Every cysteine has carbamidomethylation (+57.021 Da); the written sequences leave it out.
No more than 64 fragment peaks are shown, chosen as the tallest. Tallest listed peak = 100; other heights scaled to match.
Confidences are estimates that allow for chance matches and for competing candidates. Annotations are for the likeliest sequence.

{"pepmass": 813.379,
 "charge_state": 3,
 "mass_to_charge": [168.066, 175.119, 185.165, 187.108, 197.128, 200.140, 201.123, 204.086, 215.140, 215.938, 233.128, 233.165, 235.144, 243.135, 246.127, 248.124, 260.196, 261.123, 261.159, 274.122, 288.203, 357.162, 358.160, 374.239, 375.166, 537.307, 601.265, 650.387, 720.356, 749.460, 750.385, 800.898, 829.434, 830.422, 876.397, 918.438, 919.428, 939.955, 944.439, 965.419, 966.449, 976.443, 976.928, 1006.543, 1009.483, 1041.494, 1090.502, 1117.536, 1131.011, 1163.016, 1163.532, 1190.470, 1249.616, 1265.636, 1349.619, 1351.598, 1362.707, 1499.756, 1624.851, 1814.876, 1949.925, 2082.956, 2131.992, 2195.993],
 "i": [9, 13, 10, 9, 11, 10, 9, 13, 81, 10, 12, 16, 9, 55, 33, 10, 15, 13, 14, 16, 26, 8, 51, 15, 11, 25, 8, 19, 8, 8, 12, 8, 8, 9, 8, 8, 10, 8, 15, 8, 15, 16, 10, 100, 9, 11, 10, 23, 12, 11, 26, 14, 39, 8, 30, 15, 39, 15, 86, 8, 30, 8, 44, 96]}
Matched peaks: y2 +LK 260.196, y3 +N 374.239, y4 +Y 537.307, y5 +L 650.387, y6 +V 749.460, y8 +PC 1006.543, y10 +NE 1249.616, y11 +L 1362.707, y12 +H 1499.756, y12++ 750.385, y13++ +T 800.898, y15++ +M[+15.9949]M 939.955, y16 +A 1949.925, y18 +DM 2195.993, y19++ +E 1163.016, b2 +IE 243.135, b3 +D 358.160, y16-H2O++ 966.449, y18-CH4SO 2131.992, a2 215.140
Peptide candidates:
  IEDMAM[+15.9949]MTHLNEPCVLYNLK, probability 0.50
  IEDMAMM[+15.9949]THLNEPCVLYNLK, probability 0.45
The doubt is over which residue is modified.
Observed mass: 2437.115 Da

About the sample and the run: The sample comes from Danio rerio. The sample was digested using trypsin. Note that the instrument was Q Exactive HF. The software merged each recognised isotope cluster into one peak at charge 1.